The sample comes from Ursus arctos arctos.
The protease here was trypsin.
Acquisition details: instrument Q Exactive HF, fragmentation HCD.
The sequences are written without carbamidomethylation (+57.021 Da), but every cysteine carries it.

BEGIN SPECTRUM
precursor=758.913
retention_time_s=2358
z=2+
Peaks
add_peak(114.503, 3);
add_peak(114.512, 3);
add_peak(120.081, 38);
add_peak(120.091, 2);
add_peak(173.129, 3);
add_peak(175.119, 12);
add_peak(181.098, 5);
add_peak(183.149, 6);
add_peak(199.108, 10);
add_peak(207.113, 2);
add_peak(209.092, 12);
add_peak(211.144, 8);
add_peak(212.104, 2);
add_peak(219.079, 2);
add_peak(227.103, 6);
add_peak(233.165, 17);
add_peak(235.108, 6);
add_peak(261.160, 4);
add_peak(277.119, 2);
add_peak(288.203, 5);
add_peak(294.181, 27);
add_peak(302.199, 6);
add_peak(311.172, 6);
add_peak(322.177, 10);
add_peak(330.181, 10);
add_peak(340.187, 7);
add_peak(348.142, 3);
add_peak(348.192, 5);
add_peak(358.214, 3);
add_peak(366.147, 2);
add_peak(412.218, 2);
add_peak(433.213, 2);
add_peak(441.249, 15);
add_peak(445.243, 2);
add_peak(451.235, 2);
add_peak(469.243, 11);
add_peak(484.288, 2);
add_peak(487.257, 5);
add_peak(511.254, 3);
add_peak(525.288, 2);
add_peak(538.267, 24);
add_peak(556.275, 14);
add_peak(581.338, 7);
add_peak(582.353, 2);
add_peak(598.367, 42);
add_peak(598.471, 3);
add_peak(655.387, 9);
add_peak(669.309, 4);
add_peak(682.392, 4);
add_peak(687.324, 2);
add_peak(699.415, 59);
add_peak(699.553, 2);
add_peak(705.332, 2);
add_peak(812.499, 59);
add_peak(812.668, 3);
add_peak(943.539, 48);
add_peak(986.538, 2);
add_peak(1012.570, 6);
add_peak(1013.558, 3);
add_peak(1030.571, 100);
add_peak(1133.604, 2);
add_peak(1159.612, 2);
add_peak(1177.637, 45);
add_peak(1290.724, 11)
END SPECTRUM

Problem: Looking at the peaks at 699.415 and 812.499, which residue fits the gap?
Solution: The gap equals 113.084 and corresponds to leucine or isoleucine (L/I), which has a residue mass of 113.084.

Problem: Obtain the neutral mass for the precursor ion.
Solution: 1515.811 Da, which is the difference m/z − 1.00728 multiplied by 2.

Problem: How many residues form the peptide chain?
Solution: 13 residues in total.

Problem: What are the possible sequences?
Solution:
* EPLFSMITPNVLR [99%]

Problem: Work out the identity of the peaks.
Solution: {"y9": 1030.57, "y6": 699.42, "y7": 812.50, "y8": 943.54, "y10": 1177.64, "y5": 598.37, "immonium F": 120.08, "LF-CO internal": 233.17, "b5-H2O": 556.28, "y1": 175.12, "b2-H2O": 209.09, "y11": 1290.72, "b4-H2O": 469.24, "a2": 199.11, "LFS-H2O internal": 330.18, "b3-H2O": 322.18, "PL internal": 211.14, "y5-NH3": 581.34, "b3": 340.19, "b2": 227.10, "PL-CO internal": 183.15, "FS internal": 235.11, "PNV internal": 311.17, "y9-H2O": 1012.57, "b4": 487.26, "y2": 288.20, "LFS internal": 348.19, "LF internal": 261.16, "y6-NH3": 682.39, "PLF internal": 358.21, "PN internal": 212.10, "PLFS internal": 445.24, "SM internal": 219.08, "y4-NH3": 484.29, "FSM internal": 366.15, "b6": 705.33, "TPNV internal": 412.22, "FS-CO internal": 207.11, "SMIT internal": 433.21, "b6-H2O": 687.32}

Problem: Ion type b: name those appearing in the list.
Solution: b2, b3, b4 and b6.

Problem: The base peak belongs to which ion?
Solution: m/z 1030.571 is y9: the last 9 residues (SMITPNVLR), charge 1+.

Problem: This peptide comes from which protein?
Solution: Complement C3 (C3, A0A8M1FPW0, Ursus maritimus), residues 24 to 36; number of other genes with the same peptide: 1.